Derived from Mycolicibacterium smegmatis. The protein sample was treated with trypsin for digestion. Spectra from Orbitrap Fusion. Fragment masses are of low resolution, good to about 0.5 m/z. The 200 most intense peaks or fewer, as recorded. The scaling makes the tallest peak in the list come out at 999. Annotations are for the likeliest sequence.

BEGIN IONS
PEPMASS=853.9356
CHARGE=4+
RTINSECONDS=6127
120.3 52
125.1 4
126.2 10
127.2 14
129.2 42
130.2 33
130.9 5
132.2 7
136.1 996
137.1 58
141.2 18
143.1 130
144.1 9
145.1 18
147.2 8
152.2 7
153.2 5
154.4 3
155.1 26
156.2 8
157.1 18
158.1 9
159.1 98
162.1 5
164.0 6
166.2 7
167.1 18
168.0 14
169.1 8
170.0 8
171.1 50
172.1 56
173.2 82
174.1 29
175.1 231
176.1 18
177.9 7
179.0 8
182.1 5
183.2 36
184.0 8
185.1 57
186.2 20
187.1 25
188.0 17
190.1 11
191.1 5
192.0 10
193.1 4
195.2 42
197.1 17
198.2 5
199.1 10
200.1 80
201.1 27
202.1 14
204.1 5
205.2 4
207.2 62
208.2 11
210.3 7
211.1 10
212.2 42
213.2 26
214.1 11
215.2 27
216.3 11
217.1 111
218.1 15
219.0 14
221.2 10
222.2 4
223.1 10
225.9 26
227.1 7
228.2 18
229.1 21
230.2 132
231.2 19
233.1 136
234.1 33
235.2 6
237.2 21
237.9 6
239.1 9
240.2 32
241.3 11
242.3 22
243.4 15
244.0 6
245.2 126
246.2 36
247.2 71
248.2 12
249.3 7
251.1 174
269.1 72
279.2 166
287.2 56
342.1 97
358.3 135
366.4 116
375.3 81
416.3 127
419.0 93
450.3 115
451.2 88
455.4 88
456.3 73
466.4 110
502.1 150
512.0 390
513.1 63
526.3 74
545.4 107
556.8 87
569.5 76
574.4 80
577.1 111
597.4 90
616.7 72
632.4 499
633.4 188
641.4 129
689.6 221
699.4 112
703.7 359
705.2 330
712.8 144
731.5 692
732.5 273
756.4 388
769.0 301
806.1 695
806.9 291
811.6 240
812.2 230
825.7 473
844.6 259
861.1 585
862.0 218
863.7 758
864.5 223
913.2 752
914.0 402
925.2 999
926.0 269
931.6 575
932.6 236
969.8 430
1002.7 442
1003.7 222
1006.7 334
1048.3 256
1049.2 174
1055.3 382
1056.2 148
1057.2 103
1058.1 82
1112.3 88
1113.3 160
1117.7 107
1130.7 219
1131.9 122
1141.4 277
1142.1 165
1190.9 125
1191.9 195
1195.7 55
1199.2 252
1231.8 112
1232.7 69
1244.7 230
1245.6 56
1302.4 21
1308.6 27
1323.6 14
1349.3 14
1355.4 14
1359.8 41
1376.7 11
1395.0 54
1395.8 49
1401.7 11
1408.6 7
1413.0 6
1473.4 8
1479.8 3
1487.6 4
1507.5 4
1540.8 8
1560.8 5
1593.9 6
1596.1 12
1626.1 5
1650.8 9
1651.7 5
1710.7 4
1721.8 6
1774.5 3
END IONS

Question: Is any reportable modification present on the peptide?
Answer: No, nothing to report.

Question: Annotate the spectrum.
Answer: [(175.1, "y1 +R"), (416.3, "y3 +LK"), (545.4, "y4 +E"), (632.4, "y5 +S"), (731.5, "y6 +V"), (366.4, "y6++"), (844.6, "y7 +I"), (931.6, "y8 +S"), (466.4, "y8++"), (1002.7, "y9 +A"), (502.1, "y9++"), (1130.7, "y10 +Q"), (1231.8, "y11 +T"), (1117.7, "y20++"), (1195.7, "y22++ +GV"), (171.1, "b2 +GL"), (183.2, "b4++ +PP"), (811.6, "b8"), (1142.1, "b22++"), (143.1, "a2"), (240.2, "a3"), (120.3, "imm. F"), (136.1, "imm. Y"), (633.4, "y5 isotope"), (732.5, "y6 isotope"), (932.6, "y8 isotope"), (1003.7, "y9 isotope"), (1131.9, "y10 isotope")]

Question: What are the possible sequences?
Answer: GLPPFLADDPGVDSGHMIAQYTQASIVSELKR (prob. 0.99)

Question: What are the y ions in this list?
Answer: y1, y3, y4, y5, y6, y7, y8, y9, y10, y11, y20 and y22.

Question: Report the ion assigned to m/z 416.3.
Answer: m/z 416.3 is identified as y3, representing the last 3 residues (LKR), charge 1+.

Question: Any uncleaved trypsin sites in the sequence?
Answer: The enzyme failed to cut after K31, giving a count of 1.